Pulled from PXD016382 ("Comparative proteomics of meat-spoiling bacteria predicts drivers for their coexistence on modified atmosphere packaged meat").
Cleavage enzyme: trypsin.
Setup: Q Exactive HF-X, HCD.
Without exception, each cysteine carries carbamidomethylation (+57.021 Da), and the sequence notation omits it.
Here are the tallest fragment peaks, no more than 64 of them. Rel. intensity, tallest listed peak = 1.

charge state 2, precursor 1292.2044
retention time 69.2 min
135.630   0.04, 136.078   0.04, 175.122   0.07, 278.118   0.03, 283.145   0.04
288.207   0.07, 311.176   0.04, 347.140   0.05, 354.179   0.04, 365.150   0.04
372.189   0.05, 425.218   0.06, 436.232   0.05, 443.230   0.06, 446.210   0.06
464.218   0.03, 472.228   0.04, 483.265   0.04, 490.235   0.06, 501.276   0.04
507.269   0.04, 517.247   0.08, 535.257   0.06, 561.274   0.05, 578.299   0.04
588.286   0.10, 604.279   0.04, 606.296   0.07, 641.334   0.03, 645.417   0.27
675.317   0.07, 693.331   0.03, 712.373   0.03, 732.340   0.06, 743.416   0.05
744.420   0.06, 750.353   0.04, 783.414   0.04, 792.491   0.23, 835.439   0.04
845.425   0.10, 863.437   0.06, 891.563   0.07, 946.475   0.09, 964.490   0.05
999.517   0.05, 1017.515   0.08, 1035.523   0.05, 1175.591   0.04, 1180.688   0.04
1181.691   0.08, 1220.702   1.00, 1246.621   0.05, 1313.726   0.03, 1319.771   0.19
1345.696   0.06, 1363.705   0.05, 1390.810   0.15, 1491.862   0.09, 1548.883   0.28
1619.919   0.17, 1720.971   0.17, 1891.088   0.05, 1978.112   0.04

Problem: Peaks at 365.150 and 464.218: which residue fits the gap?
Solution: The spacing comes out at 99.068. That corresponds to valine (V), residue mass 99.068.

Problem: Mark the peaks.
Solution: y10 (1220.702) | y14 (1548.883) | y5 (645.417) | y6 (792.491) | y11 (1319.771) | y15 (1619.919) | y16 (1720.971) | y12 (1390.810) | b7-H2O (588.286) | b10-H2O (845.425) | b11-H2O (946.475) | y13 (1491.862) | b6-H2O (517.247) | b12-H2O (1017.515) | b7 (606.296) | b8-H2O (675.317) | y1 (175.122) | y2 (288.207) | y7 (891.563) | b10 (863.437) | b9-H2O (732.340) | b5-H2O (446.210) | b6 (535.257) | b16-H2O (1345.696) | b15-H2O (1246.621) | b4-H2O (347.140) | b11 (964.490) | y18 (1891.088) | b16 (1363.705) | b12 (1035.523) | y19 (1978.112) | b4 (365.150) | b9 (750.353) | Y immonium (136.078) | b14-H2O (1175.591) | a10 (835.439) | a7 (578.299) | b5 (464.218) | b8 (693.331) | b3 (278.118)

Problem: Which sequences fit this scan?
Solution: YGGSVAASGLTAGTAVPTMVFPFILR - 98%